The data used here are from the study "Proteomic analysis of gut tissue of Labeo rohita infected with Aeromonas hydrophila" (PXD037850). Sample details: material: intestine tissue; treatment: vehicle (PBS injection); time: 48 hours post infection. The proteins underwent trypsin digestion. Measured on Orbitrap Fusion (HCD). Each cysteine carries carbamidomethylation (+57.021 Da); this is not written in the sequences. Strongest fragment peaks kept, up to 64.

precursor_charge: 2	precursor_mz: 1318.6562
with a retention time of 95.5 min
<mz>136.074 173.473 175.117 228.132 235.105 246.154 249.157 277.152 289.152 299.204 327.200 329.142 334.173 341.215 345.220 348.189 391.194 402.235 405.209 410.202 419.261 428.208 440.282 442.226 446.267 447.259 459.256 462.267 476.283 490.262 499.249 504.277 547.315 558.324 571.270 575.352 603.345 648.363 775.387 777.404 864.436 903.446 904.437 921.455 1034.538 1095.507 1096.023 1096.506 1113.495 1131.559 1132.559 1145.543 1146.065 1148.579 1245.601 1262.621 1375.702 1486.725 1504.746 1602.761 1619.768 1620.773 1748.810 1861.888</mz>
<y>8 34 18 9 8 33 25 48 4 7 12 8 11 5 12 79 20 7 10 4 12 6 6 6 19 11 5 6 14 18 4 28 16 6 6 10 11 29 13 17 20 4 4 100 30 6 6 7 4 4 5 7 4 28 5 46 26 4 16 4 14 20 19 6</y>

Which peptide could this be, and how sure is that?
IYAVGVGDIEDELNNLGSETTTVAR (confidence 99%)

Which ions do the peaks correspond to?
175.117 = y1, 246.154 = y2, 345.220 = y3, 446.267 = y4, 547.315 = y5, 648.363 = y6, 777.404 = y7, 864.436 = y8, 921.455 = y9, 1034.538 = y10, 1148.579 = y11, 1262.621 = y12, 1375.702 = y13, 1504.746 = y14, 1619.768 = y15, 1748.810 = y16, 1861.888 = y17, 1095.507 = y21(2+), 277.152 = b2, 348.189 = b3, 447.259 = b4, 504.277 = b5, 603.345 = b6, 775.387 = b8, 1602.761 = b15, 903.446 = y9-18, 904.437 = y9-17, 1131.559 = y11-17, 1245.601 = y12-17, 1486.725 = y14-18, 249.157 = a2, 419.261 = a4, 476.283 = a5, 575.352 = a6, 228.132 = internal LN, 235.105 = internal YA, 327.200 = internal AVGV, 329.142 = internal GVGD, 334.173 = internal YAV, 391.194 = internal YAVG, 136.074 = imm Y, 1132.559 = y11-17 iso1, 1620.773 = y15 iso1

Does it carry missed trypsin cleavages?
No.

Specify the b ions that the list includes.
b2, b3, b4, b5, b6, b8 and b15.

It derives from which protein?
Collagen alpha-3(VI) chain-like protein (ROHU_018803, A0A498NB91), residues 3587 to 3611 (shared; other genes: 1).